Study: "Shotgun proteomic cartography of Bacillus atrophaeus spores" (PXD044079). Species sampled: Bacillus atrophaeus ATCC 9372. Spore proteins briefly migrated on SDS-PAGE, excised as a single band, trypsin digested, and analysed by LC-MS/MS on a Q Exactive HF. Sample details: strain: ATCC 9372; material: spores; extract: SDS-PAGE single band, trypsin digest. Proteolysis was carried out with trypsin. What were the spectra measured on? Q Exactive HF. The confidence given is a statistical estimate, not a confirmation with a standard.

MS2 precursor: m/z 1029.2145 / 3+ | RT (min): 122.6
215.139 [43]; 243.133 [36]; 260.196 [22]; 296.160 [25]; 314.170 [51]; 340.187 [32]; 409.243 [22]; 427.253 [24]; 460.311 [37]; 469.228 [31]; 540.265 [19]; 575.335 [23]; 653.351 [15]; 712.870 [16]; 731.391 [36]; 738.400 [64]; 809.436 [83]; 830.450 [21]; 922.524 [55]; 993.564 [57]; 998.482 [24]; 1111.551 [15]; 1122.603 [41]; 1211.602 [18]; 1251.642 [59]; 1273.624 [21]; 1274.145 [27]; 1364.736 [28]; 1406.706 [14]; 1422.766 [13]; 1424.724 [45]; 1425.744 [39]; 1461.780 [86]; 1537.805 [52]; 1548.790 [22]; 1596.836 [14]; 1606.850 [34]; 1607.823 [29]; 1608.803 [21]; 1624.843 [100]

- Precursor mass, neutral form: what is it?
  The neutral mass is 3084.622 Da, from (m/z − 1.00728) × 3.

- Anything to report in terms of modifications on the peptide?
  No modification to report.

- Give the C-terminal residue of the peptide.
  K (lysine).

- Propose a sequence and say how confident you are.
  EIALLENLQREDLSPLEEALAYDSLLK, 0.99

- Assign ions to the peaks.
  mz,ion
260.196,y2
460.311,y4
575.335,y5
738.400,y6
809.436,y7
922.524,y8
993.564,y9
1122.603,y10
1251.642,y11
1364.736,y12
1461.780,y13
731.391,y13²⁺
243.133,b2
314.170,b3
427.253,b4
1424.724,b12
712.870,b12²⁺
1537.805,b13
1624.843,b14
296.160,b3-H2O
409.243,b4-H2O
1606.850,b14-H2O
1607.823,b14-NH3
215.139,a2
340.187,internal-PLE
469.228,internal-PLEE
540.265,internal-PLEEA
653.351,internal-PLEEAL

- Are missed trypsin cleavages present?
  Cleavage did not occur after R10; the total is 1.